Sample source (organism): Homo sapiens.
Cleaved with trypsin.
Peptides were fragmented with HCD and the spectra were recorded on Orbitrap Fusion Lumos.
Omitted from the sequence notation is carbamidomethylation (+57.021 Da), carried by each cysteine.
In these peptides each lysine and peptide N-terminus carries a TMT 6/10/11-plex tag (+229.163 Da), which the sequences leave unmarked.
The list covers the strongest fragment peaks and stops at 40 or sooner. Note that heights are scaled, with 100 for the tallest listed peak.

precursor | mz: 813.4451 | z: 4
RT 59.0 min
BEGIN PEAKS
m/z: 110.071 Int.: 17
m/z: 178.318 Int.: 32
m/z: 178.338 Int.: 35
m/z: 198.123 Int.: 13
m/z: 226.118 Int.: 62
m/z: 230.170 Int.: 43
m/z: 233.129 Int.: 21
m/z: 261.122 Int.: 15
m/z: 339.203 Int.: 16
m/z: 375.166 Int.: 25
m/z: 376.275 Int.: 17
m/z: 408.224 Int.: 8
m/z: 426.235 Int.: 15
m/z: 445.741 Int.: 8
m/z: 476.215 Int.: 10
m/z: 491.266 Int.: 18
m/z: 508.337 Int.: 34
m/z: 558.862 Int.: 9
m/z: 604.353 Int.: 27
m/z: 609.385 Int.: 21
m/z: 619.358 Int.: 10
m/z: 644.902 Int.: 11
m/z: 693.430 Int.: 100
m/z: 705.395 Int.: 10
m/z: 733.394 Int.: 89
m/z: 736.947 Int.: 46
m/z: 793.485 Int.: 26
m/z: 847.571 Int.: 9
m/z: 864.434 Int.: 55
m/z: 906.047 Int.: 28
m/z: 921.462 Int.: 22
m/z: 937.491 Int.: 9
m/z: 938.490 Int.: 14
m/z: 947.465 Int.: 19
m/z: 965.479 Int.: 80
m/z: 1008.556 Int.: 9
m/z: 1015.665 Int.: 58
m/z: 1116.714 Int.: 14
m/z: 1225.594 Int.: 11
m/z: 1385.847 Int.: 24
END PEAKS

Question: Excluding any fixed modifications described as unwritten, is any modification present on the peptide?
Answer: Modifications to report: none.

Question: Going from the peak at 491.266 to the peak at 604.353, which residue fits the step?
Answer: The peaks are 113.087 apart, matching leucine or isoleucine (L/I) with residue mass 113.084.

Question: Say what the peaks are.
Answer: {"int PQ-CO": 198.123, "int PQ": 226.118, "cleaved tag": 230.170, "int PY-CO": 233.129, "int PY": 261.122, "int PQL": 339.203, "int PYN": 375.166, "y1": 376.275, "int PQLS": 426.235, "int TPYN": 476.215, "b3": 491.266, "y5^2": 508.337, "y6^2": 558.862, "b4": 604.353, "y7^2": 609.385, "y8^2": 644.902, "y9^2": 693.430, "a5": 705.395, "b5": 733.394, "y10^2": 736.947, "y11^2": 793.485, "y3": 847.571, "b6": 864.434, "y13^2": 906.047, "a7": 937.491, "b7-H2O": 947.465, "b7": 965.479, "y5": 1015.665, "y6": 1116.714, "b9": 1225.594, "y9": 1385.847}

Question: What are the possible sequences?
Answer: SSSLEMTPYNTPQLSPATTPANKK
Assignment confidence: 99%
Competing matches: none

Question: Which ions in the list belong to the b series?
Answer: b3, b4, b5, b6, b7 and b9.

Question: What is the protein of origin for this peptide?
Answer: GTPase-activating protein and VPS9 domain-containing protein 1 (GAPVD1, Q14C86), residues 452 to 475.

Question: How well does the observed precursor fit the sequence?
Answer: The theoretical m/z is 813.4454, which gives an error of -0.3 ppm.